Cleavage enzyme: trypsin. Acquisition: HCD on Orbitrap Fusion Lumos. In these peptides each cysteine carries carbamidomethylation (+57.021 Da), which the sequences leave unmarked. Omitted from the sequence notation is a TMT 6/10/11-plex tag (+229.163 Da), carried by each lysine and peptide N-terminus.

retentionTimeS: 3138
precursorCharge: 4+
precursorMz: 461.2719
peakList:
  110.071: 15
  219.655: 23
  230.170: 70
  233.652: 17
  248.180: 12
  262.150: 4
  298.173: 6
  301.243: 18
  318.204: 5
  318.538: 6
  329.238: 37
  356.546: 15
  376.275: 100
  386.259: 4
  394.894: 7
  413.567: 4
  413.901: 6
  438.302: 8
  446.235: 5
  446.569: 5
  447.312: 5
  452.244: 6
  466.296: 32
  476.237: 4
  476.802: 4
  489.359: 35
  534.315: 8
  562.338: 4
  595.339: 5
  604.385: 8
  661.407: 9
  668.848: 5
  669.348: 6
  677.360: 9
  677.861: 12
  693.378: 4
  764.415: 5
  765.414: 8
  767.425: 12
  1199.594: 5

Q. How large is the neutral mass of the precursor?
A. Using (m/z − 1.00728) × 4, the mass is 1841.058 Da.

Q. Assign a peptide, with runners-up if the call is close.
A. VHEKDNGDIK (prob. 99%)

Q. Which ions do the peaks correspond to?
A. [(110.07, "H immonium"), (230.17, "cleaved tag"), (233.65, "b2^2+"), (298.17, "b3^2+"), (301.24, "a1"), (318.20, "b4^3+"), (329.24, "b1"), (356.55, "b5^3+"), (376.28, "y1"), (413.57, "b7^3+"), (413.90, "b7^3+ iso1"), (438.30, "a2"), (466.30, "b2"), (476.80, "b4^2+"), (489.36, "y2"), (534.32, "b5^2+"), (595.34, "b3"), (604.39, "y3"), (661.41, "y4"), (668.85, "b8-NH3^2+"), (669.35, "b8-NH3^2+ iso1"), (677.36, "b8^2+"), (677.86, "b8^2+ iso1")]

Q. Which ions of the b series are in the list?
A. b1, b2, b3, b4, b5, b7 and b8.

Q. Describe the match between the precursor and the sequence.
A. Referenced to the computed m/z of 461.2727, the error is -1.7 ppm.